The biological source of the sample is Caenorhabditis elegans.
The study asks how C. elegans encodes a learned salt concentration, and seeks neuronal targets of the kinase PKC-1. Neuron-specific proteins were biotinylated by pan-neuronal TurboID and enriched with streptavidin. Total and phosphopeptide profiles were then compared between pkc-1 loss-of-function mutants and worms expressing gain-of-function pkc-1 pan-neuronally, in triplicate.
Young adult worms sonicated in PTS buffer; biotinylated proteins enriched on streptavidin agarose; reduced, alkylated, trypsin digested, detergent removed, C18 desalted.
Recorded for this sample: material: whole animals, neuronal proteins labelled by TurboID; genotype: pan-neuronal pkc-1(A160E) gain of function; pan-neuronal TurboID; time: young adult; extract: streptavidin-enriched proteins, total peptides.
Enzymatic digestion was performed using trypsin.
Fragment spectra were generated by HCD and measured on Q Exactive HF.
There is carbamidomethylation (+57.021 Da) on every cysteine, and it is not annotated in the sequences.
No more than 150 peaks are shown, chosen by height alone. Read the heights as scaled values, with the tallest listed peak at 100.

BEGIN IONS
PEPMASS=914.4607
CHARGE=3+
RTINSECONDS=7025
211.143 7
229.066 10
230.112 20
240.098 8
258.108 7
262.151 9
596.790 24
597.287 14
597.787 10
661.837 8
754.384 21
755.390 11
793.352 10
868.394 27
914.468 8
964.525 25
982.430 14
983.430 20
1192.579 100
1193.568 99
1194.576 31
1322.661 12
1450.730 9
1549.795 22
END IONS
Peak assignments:
| m/z | ion |
|---|---|
| 262.151 | y2+ +SR |
| 868.394 | y7+ |
| 982.430 | y8+ +N |
| 1192.579 | y10+ +PL |
| 596.790 | y10++ |
| 754.384 | b7+ |
| 964.525 | b9+ +PI |
| 1322.661 | b12+ +TQE |
| 661.837 | b12++ |
| 1450.730 | b13+ +Q |
| 1549.795 | b14+ +V |
| 793.352 | y6-H2O+ |
| 211.143 | internal PL |
| 230.112 | internal TQ |
| 240.098 | internal QE-H2O |
| 258.108 | internal QE |
| 597.287 | y10++ iso1 |
| 597.787 | y10++ iso2 |
| 755.390 | b7+ iso1 |
Candidate: VSYGHPLPITQEQVPLNGW[Oxidation]AFESR
Certainty: 35%
Lower-ranked matches: other, probability 65%
Precursor neutral mass: 2740.360 Da